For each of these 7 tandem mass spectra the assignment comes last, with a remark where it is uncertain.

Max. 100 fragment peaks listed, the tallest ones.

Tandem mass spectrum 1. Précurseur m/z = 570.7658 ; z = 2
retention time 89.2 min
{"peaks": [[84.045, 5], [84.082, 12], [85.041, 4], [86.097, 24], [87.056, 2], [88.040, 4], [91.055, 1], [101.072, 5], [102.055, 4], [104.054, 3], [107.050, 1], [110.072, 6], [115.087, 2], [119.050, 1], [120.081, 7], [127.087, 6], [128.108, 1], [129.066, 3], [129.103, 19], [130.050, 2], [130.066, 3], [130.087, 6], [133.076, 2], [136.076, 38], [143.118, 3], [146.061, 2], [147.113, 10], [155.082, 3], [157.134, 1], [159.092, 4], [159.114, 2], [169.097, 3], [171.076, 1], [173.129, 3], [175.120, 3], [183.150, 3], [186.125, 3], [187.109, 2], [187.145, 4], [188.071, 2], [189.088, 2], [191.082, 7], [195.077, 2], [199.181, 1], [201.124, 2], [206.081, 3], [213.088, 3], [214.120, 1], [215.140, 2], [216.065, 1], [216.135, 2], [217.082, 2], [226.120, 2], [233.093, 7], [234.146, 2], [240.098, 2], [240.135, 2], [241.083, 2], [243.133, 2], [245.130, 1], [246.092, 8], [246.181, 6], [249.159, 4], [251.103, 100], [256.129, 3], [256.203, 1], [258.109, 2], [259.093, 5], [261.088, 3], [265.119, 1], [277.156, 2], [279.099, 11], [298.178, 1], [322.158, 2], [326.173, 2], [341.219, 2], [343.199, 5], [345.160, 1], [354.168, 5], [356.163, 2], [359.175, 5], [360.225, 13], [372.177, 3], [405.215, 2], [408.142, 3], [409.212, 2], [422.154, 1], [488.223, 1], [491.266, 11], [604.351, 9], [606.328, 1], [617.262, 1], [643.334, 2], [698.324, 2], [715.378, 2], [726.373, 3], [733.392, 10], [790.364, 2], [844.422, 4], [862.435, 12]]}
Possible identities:
1. DYQ(+0.98)ELMNVK [99%]
What each peak is: {"147.113": "y1", "246.181": "y2", "360.225": "y3", "491.266": "y4", "604.351": "y5", "733.392": "y6", "862.435": "y7", "279.099": "b2", "408.142": "b3", "129.103": "y1-H2O", "130.087": "y1-NH3", "343.199": "y3-NH3", "715.378": "y6-H2O", "844.422": "y7-H2O", "261.088": "b2-H2O", "88.040": "a1", "251.103": "a2", "186.125": "internal NV-CO", "214.120": "internal NV", "215.140": "internal EL-CO", "241.083": "internal Q(+0.98)E-H2O", "243.133": "internal EL", "245.130": "internal LM", "246.092": "internal MN", "259.093": "internal Q(+0.98)E", "345.160": "internal MNV", "354.168": "internal Q(+0.98)EL-H2O", "359.175": "internal LMN", "372.177": "internal Q(+0.98)EL", "422.154": "internal YQ(+0.98)E", "84.045": "immonium E-H2O", "84.082": "immonium K-NH3", "86.097": "immonium L/I", "87.056": "immonium N", "102.055": "immonium E", "104.054": "immonium M", "136.076": "immonium Y"}

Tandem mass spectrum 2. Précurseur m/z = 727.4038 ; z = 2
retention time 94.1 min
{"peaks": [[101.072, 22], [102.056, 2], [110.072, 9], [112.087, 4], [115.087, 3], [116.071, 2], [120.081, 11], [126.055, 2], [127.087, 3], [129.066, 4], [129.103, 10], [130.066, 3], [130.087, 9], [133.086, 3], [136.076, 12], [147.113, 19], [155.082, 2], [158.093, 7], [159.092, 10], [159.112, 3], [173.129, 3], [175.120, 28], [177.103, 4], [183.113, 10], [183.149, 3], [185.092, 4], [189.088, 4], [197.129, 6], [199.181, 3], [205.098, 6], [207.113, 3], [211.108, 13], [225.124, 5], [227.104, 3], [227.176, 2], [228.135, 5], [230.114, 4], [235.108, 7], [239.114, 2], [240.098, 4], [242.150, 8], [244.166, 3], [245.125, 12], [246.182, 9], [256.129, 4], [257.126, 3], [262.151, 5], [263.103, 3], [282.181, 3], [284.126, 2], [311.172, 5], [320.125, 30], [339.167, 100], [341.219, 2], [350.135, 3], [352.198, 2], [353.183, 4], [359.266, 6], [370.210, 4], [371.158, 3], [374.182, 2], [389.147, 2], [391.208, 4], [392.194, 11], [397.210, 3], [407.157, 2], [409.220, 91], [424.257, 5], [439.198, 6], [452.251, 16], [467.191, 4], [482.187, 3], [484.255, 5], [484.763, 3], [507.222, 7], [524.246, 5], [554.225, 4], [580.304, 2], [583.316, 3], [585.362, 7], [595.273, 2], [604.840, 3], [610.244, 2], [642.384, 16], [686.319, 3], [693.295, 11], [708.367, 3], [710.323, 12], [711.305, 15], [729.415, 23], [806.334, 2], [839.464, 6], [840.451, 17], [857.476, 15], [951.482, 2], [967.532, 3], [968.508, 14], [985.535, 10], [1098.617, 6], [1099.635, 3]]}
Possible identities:
1. QVQLQQSGPELVK [99%]
What each peak is: {"147.113": "y1", "246.182": "y2", "359.266": "y3", "585.362": "y5", "642.384": "y6", "729.415": "y7", "857.476": "y8", "985.535": "y9", "1098.617": "y10", "228.135": "b2", "129.103": "y1-H2O", "130.087": "y1-NH3", "839.464": "y8-H2O", "840.451": "y8-NH3", "967.532": "y9-H2O", "968.508": "y9-NH3", "604.840": "y11-H2O^2", "211.108": "b2-NH3", "339.167": "b3-NH3", "452.251": "b4-NH3", "708.367": "b6-NH3", "101.072": "a1", "127.087": "internal GP-CO", "155.082": "internal GP", "227.104": "internal PE", "242.150": "internal QL", "257.126": "internal QQ", "284.126": "internal GPE", "341.219": "internal VQL", "370.210": "internal QLQ", "371.158": "internal SGPE", "397.210": "internal GPEL", "102.056": "immonium E"}

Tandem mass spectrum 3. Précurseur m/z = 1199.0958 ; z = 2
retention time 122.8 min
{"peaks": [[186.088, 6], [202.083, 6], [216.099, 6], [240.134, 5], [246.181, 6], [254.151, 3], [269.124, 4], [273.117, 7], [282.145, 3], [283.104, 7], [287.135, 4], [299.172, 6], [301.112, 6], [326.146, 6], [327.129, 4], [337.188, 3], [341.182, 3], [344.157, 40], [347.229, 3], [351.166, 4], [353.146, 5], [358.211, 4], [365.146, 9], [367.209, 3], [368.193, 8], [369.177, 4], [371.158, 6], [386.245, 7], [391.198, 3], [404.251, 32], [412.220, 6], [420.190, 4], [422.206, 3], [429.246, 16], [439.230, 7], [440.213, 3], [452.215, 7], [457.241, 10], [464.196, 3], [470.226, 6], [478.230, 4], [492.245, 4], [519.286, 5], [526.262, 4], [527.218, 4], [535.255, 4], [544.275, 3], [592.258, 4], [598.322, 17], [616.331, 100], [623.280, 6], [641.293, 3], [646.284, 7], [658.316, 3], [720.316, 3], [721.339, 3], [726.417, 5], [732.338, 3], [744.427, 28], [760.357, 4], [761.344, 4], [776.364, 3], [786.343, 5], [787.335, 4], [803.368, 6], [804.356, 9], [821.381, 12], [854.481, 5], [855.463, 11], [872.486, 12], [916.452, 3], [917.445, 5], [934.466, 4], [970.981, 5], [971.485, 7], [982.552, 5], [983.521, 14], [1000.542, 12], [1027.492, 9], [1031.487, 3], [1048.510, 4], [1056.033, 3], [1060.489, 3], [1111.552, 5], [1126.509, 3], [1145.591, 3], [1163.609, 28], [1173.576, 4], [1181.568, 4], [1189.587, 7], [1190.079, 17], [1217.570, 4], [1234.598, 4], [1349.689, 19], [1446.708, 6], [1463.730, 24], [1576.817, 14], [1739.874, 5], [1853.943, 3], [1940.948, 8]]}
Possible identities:
1. ASQGISNYLNWYQQKPDGTVK [99%]
What each peak is: {"246.181": "y2", "347.229": "y3", "404.251": "y4", "616.331": "y6", "744.427": "y7", "872.486": "y8", "1000.542": "y9", "1163.609": "y10", "1349.689": "y11", "1463.730": "y12", "1576.817": "y13", "1739.874": "y14", "1940.948": "y16", "970.981": "y16^2", "1056.033": "y18^2", "287.135": "b3", "344.157": "b4", "457.241": "b5", "544.275": "b6", "658.316": "b7", "821.381": "b8", "934.466": "b9", "1048.510": "b10", "1234.598": "b11", "386.245": "y4-H2O", "598.322": "y6-H2O", "726.417": "y7-H2O", "854.481": "y8-H2O", "855.463": "y8-NH3", "983.521": "y9-NH3", "1145.591": "y10-H2O", "1446.708": "y12-NH3", "1111.552": "y19-NH3^2", "269.124": "b3-H2O", "326.146": "b4-H2O", "327.129": "b4-NH3", "439.230": "b5-H2O", "440.213": "b5-NH3", "526.262": "b6-H2O", "641.293": "b7-NH3", "803.368": "b8-H2O", "804.356": "b8-NH3", "916.452": "b9-H2O", "917.445": "b9-NH3", "1031.487": "b10-NH3", "1217.570": "b11-NH3", "429.246": "a5", "186.088": "internal QG", "202.083": "internal SN", "216.099": "internal SQ", "299.172": "internal QGI", "341.182": "internal KPD", "365.146": "internal SNY", "371.158": "internal PDGT", "391.198": "internal NYL", "420.190": "internal YQQ", "464.196": "internal NWY", "470.226": "internal PDGTV", "478.230": "internal ISNY", "971.485": "y16^2+i"}

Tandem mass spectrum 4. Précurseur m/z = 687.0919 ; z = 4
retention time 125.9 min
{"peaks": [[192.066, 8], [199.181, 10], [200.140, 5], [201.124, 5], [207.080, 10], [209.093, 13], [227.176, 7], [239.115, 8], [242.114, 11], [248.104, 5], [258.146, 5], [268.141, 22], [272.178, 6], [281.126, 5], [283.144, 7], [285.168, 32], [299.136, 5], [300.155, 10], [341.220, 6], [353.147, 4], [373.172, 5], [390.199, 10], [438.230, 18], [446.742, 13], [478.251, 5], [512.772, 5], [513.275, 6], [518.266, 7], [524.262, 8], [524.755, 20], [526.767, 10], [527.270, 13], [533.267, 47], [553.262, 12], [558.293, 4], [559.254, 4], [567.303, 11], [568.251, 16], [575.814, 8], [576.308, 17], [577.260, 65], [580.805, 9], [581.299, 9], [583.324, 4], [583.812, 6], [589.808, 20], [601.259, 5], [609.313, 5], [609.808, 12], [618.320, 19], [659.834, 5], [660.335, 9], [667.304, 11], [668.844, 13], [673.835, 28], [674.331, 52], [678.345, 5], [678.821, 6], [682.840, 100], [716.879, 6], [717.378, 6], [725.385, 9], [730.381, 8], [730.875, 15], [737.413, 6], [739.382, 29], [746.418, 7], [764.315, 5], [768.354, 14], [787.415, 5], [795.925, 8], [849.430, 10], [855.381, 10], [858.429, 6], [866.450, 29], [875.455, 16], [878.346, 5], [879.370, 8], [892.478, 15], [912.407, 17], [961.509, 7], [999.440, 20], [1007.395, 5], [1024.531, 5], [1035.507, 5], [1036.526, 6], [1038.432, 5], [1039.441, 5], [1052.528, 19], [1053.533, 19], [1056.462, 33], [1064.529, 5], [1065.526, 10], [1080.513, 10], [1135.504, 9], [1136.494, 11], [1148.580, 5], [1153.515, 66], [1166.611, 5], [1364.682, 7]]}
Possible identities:
1. QRPGQGLEWIGNINPSNGGTNYNEK as its M+2 isotope [75%]
2. QRPGQGLEWIGNINPSN(+0.98)GGTNYNEK as its M+1 isotope [10%]
What each peak is, assuming the first: {"390.199": "y3", "553.262": "y4", "667.304": "y5", "768.354": "y6", "285.168": "b2", "567.303": "b5", "737.413": "b7", "866.450": "b8", "1052.528": "b9", "526.767": "b9^2", "668.844": "b12^2", "725.385": "b13^2", "258.146": "y2-H2O", "373.172": "y3-NH3", "1080.513": "y20-NH3^2", "268.141": "b2-NH3", "849.430": "b8-NH3", "1035.507": "b9-NH3", "1148.580": "b10-NH3", "659.834": "b12-H2O^2", "660.335": "b12-NH3^2", "716.879": "b13-NH3^2", "1024.531": "a9", "281.126": "internal NPS-H2O", "299.136": "internal NPS", "300.155": "internal GLE", "527.270": "b9^2+i", "717.378": "b13-NH3^2+i", "1053.533": "b9+i"}

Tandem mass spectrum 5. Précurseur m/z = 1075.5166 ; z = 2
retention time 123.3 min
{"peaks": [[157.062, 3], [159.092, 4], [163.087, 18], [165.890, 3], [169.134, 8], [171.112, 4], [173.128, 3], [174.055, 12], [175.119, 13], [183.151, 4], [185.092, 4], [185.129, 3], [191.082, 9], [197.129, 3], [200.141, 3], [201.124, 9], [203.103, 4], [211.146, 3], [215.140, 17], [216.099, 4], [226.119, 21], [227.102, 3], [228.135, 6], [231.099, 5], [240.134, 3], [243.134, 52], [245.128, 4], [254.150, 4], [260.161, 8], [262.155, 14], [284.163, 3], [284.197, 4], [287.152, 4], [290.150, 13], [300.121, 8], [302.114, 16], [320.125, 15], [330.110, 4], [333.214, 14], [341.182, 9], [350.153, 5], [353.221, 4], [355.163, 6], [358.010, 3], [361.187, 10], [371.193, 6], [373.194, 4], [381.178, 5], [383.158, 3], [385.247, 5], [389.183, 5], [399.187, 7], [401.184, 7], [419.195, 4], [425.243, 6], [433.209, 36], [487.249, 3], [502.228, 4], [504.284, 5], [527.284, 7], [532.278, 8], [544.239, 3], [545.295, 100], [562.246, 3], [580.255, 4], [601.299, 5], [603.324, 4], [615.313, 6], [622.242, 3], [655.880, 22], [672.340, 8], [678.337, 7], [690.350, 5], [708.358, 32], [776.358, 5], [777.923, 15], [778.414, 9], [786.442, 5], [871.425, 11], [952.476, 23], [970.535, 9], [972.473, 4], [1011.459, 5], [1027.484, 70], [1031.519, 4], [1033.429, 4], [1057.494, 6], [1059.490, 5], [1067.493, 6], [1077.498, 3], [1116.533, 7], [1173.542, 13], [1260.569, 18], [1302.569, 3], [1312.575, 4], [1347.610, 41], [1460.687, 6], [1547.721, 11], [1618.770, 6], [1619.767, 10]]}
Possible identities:
1. LEW(+3.99)VASISSGGSTYYPDSVK [90%]
What each peak is: {"333.214": "y3", "545.295": "y5", "708.358": "y6", "871.425": "y7", "972.473": "y8", "1059.490": "y9", "1116.533": "y10", "1173.542": "y11", "1260.569": "y12", "1347.610": "y13", "1460.687": "y14", "1547.721": "y15", "1618.770": "y16", "243.134": "b2", "433.209": "b3", "532.278": "b4", "603.324": "b5", "690.350": "b6", "527.284": "y5-H2O", "672.340": "b6-H2O", "215.140": "a2", "504.284": "a4", "171.112": "internal VA", "173.128": "internal SI-CO", "201.124": "internal SI", "262.155": "internal W(+3.99)V-CO", "290.150": "internal W(+3.99)V", "300.121": "internal PDS", "302.114": "internal EW(+3.99)-H2O", "320.125": "internal EW(+3.99)", "361.187": "internal W(+3.99)VA", "399.187": "internal PDSV", "401.184": "internal EW(+3.99)V-H2O", "419.195": "internal EW(+3.99)V", "159.092": "immonium W", "1619.767": "y16+i"}

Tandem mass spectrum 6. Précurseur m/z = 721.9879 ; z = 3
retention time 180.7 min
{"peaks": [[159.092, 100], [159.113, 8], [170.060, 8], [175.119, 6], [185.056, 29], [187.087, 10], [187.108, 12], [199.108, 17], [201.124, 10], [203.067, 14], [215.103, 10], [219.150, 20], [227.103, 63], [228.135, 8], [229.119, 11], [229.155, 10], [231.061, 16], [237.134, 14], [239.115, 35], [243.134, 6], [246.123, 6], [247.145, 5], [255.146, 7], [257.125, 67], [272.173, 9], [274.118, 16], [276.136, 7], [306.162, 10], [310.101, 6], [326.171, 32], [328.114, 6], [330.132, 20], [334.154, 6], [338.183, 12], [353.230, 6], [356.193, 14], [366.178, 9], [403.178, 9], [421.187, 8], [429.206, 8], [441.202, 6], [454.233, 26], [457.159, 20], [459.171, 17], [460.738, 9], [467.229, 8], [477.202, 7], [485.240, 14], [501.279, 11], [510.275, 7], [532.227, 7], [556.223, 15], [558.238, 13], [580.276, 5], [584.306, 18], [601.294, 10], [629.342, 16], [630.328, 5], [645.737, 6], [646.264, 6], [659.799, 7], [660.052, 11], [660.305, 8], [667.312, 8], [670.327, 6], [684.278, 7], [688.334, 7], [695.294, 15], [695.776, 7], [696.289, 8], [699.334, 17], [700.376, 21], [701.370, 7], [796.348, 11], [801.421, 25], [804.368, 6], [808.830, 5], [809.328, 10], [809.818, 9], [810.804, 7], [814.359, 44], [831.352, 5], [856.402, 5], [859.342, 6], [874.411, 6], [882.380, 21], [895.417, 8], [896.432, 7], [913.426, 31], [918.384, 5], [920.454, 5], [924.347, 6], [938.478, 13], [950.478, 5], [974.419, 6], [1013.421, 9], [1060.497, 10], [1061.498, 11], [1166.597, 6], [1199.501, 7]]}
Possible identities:
1. DDPEVQFSWFVDDVEVHT [99%]
What each peak is: {"257.125": "y2", "356.193": "y3", "485.240": "y4", "584.306": "y5", "699.334": "y6", "814.359": "y7", "913.426": "y8", "1060.497": "y9", "667.312": "y11^2", "231.061": "b2", "328.114": "b3", "457.159": "b4", "556.223": "b5", "684.278": "b6", "831.352": "b7", "918.384": "b8", "239.115": "y2-H2O", "338.183": "y3-H2O", "467.229": "y4-H2O", "796.348": "y7-H2O", "895.417": "y8-H2O", "310.101": "b3-H2O", "203.067": "a2", "326.171": "internal PEV", "330.132": "internal VDD", "366.178": "internal EVH", "403.178": "internal FSW-H2O", "421.187": "internal FSW", "441.202": "internal DPEV", "454.233": "internal PEVQ", "459.171": "internal DDVE", "477.202": "internal FVDD", "688.334": "internal PEVQFS", "159.092": "immonium W", "1061.498": "y9+i"}

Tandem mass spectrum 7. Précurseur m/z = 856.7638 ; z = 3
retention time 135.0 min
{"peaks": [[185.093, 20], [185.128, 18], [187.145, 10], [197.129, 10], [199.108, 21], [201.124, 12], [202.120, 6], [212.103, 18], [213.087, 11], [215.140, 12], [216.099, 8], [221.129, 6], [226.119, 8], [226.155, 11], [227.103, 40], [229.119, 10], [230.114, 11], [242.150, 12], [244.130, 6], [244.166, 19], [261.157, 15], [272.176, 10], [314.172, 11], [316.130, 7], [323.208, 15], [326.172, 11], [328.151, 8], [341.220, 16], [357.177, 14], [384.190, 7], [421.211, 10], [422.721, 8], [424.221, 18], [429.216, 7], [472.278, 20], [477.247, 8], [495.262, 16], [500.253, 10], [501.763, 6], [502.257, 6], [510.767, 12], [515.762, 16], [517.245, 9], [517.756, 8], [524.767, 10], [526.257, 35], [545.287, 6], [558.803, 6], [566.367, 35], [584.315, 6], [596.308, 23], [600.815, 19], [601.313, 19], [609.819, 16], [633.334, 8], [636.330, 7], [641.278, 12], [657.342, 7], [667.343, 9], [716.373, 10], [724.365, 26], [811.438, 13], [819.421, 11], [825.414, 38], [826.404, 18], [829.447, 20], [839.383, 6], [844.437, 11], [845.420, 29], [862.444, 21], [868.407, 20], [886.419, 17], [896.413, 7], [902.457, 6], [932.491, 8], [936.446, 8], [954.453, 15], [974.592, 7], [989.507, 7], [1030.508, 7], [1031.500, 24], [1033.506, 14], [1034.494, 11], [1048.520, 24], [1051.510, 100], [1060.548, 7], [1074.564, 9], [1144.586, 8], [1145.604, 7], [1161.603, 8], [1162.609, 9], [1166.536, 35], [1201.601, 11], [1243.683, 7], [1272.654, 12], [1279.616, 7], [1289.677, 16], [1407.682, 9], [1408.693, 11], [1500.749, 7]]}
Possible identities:
1. QTPVHGLEWIGGFHPGSGGGAYSQK as its M+1 isotope [85%]
What each peak is: {"596.308": "y5", "384.190": "y8^2", "230.114": "b2", "862.444": "b8", "1048.520": "b9", "524.767": "b9^2", "1161.603": "b10", "609.819": "b11^2", "212.103": "b2-H2O", "213.087": "b2-NH3", "545.287": "b5-H2O", "716.373": "b7-NH3", "844.437": "b8-H2O", "845.420": "b8-NH3", "422.721": "b8-H2O^2", "1030.508": "b9-H2O", "1031.500": "b9-NH3", "515.762": "b9-H2O^2", "1144.586": "b10-NH3", "1201.601": "b11-NH3", "600.815": "b11-H2O^2", "601.313": "b11-NH3^2", "202.120": "a2", "429.216": "internal LEW", "633.334": "internal PVHGLE", "1162.609": "b10+i"}

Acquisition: Proteins were subjected to digestion with trypsin. The peptide ions were fragmented by HCD; the mass spectrometer was Q Exactive HF.